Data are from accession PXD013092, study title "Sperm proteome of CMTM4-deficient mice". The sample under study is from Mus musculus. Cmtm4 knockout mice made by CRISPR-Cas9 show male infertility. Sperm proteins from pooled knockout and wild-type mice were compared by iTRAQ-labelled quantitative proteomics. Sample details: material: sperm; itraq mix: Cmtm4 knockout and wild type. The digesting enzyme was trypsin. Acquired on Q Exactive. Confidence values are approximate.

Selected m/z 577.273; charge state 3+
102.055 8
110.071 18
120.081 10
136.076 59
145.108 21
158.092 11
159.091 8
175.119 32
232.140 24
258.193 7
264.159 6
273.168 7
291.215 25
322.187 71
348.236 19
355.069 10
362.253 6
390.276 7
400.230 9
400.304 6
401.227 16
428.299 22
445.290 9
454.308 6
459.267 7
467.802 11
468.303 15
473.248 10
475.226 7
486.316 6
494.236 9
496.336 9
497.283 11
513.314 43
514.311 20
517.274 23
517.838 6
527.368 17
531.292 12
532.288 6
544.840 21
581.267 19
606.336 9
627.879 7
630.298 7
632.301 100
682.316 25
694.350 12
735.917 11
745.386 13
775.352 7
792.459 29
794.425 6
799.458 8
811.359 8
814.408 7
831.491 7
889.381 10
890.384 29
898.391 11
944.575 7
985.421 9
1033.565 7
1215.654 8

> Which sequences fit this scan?
[iTRAQ4plex]-SLGDDISSETSGDFR - very high, 99%

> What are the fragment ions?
[(175.119, "y1"), (322.187, "y2"), (494.236, "y4"), (581.267, "y5"), (682.316, "y6"), (811.359, "y7"), (898.391, "y8"), (985.421, "y9"), (232.140, "b1"), (517.274, "b4"), (632.301, "b5"), (745.386, "b6"), (158.092, "y1-NH3"), (814.408, "b7-H2O"), (102.055, "imm(E)"), (120.081, "imm(F)"), (145.108, "whole tag")]